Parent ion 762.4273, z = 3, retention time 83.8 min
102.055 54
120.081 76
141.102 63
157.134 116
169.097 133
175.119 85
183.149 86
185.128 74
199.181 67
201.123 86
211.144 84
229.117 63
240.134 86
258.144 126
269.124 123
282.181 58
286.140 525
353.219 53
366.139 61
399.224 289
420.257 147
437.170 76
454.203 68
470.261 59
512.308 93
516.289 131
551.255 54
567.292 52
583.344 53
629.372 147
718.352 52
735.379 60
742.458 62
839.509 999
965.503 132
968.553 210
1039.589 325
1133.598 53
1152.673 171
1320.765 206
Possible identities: {"DGILIAGGPGNPALAEPLIQNVR": "firm, 99%"}
Modifications: none
Elemental formula: C101H169N29O31
Monoisotopic mass: 2284.2539 Da
Error: +2.7 ppm
Intensity explained: 84%
Protein match: Carbamoyl-phosphate synthase [ammonia], mitochondrial (CPS1, P31327)
Location: 257-279
Taxon: Homo sapiens
Neutral mass: 2284.260 Da
Residues whose order the peaks leave open: D1-I3, G7-N11, P12-A13, Q20-V22
Identified fragments: 175.119 = y1+ +R | 516.289 = y4+ +QNV | 629.372 = y5+ +I | 742.458 = y6+ +L | 839.509 = y7+ +P | 420.257 = y7++ | 968.553 = y8+ +E | 1039.589 = y9+ +A | 1152.673 = y10+ +L | 1320.765 = y12+ +PA | 286.140 = b3+ +DGI | 399.224 = b4+ +L | 512.308 = b5+ +I | 583.344 = b6+ +A | 965.503 = b11+ | 1133.598 = b13+ +PA | 258.144 = a3+ | 141.102 = internal PA-CO | 157.134 = internal IA-CO | 169.097 = internal PA | 183.149 = internal PL-CO | 185.128 = internal IA | 211.144 = internal PL | 269.124 = internal PGN | 282.181 = internal PAL | 353.219 = internal PALA | 102.055 = immonium E

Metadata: The origin of the sample is Homo sapiens. Conditions of this sample: material: liver tissue; method: LC-MS/MS, Q Exactive HF. Fragmented by HCD.